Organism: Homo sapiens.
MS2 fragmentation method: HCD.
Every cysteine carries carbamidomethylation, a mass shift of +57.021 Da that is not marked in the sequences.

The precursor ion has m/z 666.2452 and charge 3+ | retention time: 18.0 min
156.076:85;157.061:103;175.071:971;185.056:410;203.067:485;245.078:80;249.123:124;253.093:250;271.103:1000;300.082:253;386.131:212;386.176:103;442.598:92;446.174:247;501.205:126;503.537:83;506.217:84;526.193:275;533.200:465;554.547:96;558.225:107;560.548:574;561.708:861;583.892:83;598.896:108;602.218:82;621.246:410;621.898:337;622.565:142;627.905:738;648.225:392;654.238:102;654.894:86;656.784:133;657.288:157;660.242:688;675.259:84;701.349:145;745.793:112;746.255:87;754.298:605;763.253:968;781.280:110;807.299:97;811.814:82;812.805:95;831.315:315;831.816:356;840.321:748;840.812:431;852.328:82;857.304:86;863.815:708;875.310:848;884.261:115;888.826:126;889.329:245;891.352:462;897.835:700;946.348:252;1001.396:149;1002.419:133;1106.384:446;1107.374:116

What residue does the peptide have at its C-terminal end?
Aspartate [D].

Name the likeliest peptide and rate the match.
DSDGDGRGDACKDDFDHD (firm)

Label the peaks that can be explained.
175.07 a(2), 185.06 b(2)-H2O, 203.07 b(2), 253.09 y(2)-H2O, 271.10 y(2), 300.08 b(3)-H2O, 386.13 y(3), 386.18 int GDGR, 446.17 y(7)^2+, 526.19 y(8)^2+, 533.20 y(4), 560.55 y(15)^3+, 561.71 y(9)^2+, 598.90 y(16)^3+, 627.91 y(17)^3+, 648.23 y(5), 660.24 p-H2O^3+, 675.26 b(13)^2+, 745.79 y(13)-NH3^2+, 754.30 y(13)^2+, 763.25 y(6), 811.81 y(14)^2+, 831.32 y(15)-H2O^2+, 831.82 y(15)-NH3^2+, 840.32 y(15)^2+, 857.30 b(9)-H2O, 863.82 b(16)^2+, 875.31 b(9), 888.83 y(16)-H2O^2+, 889.33 y(16)-NH3^2+, 891.35 y(7), 897.84 y(16)^2+, 946.35 b(10), 1106.38 b(11)